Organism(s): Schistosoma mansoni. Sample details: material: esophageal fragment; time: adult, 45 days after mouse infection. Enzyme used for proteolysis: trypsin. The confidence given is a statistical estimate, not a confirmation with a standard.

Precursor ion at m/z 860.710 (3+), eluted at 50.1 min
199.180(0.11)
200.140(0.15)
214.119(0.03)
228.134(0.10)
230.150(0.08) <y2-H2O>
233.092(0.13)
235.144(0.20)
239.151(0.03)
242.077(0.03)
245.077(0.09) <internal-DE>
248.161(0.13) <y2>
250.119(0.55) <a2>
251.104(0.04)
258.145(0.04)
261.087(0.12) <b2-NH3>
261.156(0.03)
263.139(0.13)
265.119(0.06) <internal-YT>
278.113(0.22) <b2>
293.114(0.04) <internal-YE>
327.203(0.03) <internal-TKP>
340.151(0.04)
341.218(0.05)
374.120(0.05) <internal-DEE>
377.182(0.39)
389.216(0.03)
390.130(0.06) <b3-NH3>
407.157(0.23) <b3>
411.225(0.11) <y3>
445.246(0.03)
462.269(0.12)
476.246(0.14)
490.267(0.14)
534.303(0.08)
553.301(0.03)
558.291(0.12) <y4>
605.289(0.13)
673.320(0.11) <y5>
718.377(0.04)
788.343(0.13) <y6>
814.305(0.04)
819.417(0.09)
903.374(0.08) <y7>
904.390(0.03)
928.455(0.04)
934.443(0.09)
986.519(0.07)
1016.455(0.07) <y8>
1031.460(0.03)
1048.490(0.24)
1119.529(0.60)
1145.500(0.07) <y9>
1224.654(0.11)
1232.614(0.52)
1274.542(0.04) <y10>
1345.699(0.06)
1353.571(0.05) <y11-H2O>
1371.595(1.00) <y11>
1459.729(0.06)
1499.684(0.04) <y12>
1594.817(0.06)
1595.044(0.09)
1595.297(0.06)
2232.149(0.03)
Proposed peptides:
  NYELDEESTKPEEIDDDFYTK | confident
Modified residues: none | Formula: C112H162N24O46 | Source protein: ATP-binding cassette sub-family F member 1 (C4QJ35) | Position in protein: 207-227 | Species: Schistosoma mansoni | Neutral mass: 2579.108 Da | Order not fixed by the main ion series: N1-Y2, L4-T9, T20-K21